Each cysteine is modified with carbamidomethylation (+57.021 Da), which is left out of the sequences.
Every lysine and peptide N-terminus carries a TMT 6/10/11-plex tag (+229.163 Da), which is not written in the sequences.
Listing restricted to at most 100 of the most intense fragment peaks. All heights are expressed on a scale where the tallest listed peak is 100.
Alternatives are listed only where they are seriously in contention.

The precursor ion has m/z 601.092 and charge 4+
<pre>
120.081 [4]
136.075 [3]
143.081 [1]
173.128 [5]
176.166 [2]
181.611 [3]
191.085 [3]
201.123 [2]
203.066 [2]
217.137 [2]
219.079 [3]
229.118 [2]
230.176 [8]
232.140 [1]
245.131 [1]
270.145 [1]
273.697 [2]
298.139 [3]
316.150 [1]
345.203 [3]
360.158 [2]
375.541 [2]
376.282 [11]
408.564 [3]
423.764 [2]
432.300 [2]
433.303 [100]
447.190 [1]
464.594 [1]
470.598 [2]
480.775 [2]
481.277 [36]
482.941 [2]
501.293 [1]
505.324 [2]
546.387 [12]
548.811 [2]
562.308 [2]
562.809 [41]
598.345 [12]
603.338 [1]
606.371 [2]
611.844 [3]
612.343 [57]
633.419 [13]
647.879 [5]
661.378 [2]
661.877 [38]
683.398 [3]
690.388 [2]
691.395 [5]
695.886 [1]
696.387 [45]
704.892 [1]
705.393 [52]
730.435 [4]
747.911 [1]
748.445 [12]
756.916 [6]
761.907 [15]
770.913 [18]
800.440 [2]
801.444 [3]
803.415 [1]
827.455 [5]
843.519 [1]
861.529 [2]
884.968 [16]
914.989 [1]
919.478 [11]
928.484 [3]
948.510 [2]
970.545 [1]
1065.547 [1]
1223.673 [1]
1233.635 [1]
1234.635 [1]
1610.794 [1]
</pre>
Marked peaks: 376.28 y1 +K, 433.30 y2 +G, 546.39 y3 +L, 273.70 y3++, 633.42 y4 +S, 748.45 y5 +D, 861.53 y6 +L, 345.20 b1 +D, 423.76 b4++ +SGK, 481.28 b5++ +D, 562.81 b6++ +Y, 1223.67 b7 +V, 612.34 b7++, 661.88 b8++ +V, 705.39 b9++ +S, 770.91 b10++ +M, 827.46 b11++ +L, 884.97 b12++ +D, 928.48 b13++ +S, 730.44 y5-H2O, 843.52 y6-H2O, 603.34 b7-H2O++, 696.39 b9-H2O++, 761.91 b10-H2O++, 919.48 b13-H2O++, 173.13 SL-CO internal, 191.09 SM-CO internal, 201.12 SL internal, 203.07 DS internal, 219.08 SM internal, 229.12 LD internal, 136.08 imm. Y
Match: DSGKDYVVSMLDSLGK, 0.99
Explained intensity: 83%
Bond coverage: 13 of 15
Protein match: Cytosol non-specific dipeptidase (pepD, P15288)
Specificity: one end was not made by the enzyme
Order not shown by the fragments: S2-K4

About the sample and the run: The origin of the sample is Escherichia coli. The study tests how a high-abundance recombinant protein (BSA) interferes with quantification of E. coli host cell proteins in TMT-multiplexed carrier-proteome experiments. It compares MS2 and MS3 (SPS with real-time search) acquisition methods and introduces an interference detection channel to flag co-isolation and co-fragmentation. Sample conditions: strain: DH5-alpha; material: cell lysate digest; medium: LB broth. Digestion enzyme: trypsin. Instrument: Orbitrap Fusion, HCD.